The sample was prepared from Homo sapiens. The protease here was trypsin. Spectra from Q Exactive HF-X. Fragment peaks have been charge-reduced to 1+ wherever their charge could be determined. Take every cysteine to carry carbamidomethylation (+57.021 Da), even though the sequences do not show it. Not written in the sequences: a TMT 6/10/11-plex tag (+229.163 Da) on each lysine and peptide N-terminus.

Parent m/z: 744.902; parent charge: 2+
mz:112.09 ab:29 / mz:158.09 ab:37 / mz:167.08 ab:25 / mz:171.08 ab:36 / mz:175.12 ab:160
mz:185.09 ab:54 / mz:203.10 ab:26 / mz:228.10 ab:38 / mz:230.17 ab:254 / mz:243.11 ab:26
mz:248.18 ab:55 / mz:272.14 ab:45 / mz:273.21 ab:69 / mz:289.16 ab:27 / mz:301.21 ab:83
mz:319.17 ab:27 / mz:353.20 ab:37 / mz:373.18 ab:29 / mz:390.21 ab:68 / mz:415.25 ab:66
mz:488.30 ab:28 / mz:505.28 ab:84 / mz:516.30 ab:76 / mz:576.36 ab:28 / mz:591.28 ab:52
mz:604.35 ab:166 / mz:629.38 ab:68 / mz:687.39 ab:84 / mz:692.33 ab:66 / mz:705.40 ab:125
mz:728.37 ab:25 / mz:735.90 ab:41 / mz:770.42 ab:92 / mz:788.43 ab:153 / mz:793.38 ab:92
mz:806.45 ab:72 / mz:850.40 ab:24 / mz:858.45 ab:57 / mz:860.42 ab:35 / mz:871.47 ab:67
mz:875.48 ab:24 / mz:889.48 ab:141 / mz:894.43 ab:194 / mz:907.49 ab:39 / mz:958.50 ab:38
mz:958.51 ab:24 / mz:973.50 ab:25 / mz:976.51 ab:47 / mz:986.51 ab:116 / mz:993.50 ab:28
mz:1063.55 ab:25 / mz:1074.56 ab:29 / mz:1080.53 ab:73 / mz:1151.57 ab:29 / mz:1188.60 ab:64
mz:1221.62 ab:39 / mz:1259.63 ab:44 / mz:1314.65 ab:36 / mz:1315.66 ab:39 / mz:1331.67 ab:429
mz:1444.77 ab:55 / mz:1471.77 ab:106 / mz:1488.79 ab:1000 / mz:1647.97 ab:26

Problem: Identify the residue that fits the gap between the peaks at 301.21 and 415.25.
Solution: Delta = 114.04; match: asparagine (N) (residue mass 114.04).

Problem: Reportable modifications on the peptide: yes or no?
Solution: No, none to report.

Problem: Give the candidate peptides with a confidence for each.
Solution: ANTLDNQLTNR, very high

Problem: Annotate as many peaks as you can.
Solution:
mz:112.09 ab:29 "immonium R-NH3" / mz:158.09 ab:37 "y1-NH3" / mz:167.08 ab:25 "n/a" / mz:171.08 ab:36 "n/a" / mz:175.12 ab:160 "y1"
mz:185.09 ab:54 "n/a" / mz:203.10 ab:26 "n/a" / mz:228.10 ab:38 "n/a" / mz:230.17 ab:254 "tag ion" / mz:243.11 ab:26 "n/a"
mz:248.18 ab:55 "n/a" / mz:272.14 ab:45 "y2-NH3" / mz:273.21 ab:69 "a1" / mz:289.16 ab:27 "y2" / mz:301.21 ab:83 "b1"
mz:319.17 ab:27 "n/a" / mz:353.20 ab:37 "n/a" / mz:373.18 ab:29 "y3-NH3" / mz:390.21 ab:68 "y3" / mz:415.25 ab:66 "b2"
mz:488.30 ab:28 "a3" / mz:505.28 ab:84 "n/a" / mz:516.30 ab:76 "b3" / mz:576.36 ab:28 "n/a" / mz:591.28 ab:52 "n/a"
mz:604.35 ab:166 "n/a" / mz:629.38 ab:68 "b4" / mz:687.39 ab:84 "n/a" / mz:692.33 ab:66 "n/a" / mz:705.40 ab:125 "n/a"
mz:728.37 ab:25 "y6-NH3" / mz:735.90 ab:41 "p-H2O 2+" / mz:770.42 ab:92 "n/a" / mz:788.43 ab:153 "n/a" / mz:793.38 ab:92 "n/a"
mz:806.45 ab:72 "n/a" / mz:850.40 ab:24 "n/a" / mz:858.45 ab:57 "b6" / mz:860.42 ab:35 "y7" / mz:871.47 ab:67 "n/a"
mz:875.48 ab:24 "n/a" / mz:889.48 ab:141 "n/a" / mz:894.43 ab:194 "n/a" / mz:907.49 ab:39 "n/a" / mz:958.50 ab:38 "n/a"
mz:958.51 ab:24 "a7" / mz:973.50 ab:25 "y8" / mz:976.51 ab:47 "n/a" / mz:986.51 ab:116 "b7" / mz:993.50 ab:28 "n/a"
mz:1063.55 ab:25 "n/a" / mz:1074.56 ab:29 "y9" / mz:1080.53 ab:73 "n/a" / mz:1151.57 ab:29 "n/a" / mz:1188.60 ab:64 "y10"
mz:1221.62 ab:39 "n/a" / mz:1259.63 ab:44 "n/a" / mz:1314.65 ab:36 "n/a" / mz:1315.66 ab:39 "n/a" / mz:1331.67 ab:429 "n/a"
mz:1444.77 ab:55 "n/a" / mz:1471.77 ab:106 "n/a" / mz:1488.79 ab:1000 "p" / mz:1647.97 ab:26 "n/a"

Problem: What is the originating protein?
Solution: Sciellin (SCEL, O95171), residues 110 to 120.

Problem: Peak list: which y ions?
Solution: y1, y2, y3, y7, y8, y9 and y10.

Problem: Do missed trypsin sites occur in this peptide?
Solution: No missed cleavages.